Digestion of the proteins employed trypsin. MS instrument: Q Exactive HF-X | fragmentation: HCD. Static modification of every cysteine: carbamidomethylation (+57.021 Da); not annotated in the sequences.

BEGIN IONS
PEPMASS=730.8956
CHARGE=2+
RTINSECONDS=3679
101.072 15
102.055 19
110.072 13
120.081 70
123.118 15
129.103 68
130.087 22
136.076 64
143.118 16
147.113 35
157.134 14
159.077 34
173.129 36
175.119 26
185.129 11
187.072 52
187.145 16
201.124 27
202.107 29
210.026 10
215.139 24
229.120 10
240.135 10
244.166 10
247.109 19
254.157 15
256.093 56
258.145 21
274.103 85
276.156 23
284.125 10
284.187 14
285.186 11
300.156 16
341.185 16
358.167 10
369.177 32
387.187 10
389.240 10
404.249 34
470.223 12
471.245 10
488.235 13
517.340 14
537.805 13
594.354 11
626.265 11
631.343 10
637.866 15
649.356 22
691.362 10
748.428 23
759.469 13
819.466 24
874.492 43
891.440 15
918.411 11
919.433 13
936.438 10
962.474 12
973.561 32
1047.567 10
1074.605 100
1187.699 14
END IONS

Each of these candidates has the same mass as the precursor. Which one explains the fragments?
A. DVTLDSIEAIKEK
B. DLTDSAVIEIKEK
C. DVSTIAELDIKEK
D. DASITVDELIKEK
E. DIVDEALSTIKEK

Candidate D. b and y ions that find a matching peak: 4 for A, 6 for B, 5 for C, 16 for D and 5 for E.

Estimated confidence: secure
Annotated peaks: y1 147.11, y2 276.16, y3 404.25, y4 517.34, y6 759.47, y7 874.49, y8 973.56, y9 1074.61, y9 2+ 537.81, y10 1187.70, y10 2+ 594.35, y11 2+ 637.87, b2 187.07, b3 274.10, b4 387.19, b5 488.24, y1-H2O 129.10, y1-NH3 130.09, y2-H2O 258.15, b3-H2O 256.09, b4-H2O 369.18, b5-H2O 470.22, a2 159.08, int. SI-CO 173.13, int. IT-CO 187.15, int. SI 201.12, int. IT 215.14, int. DELI 471.25, imm E 102.06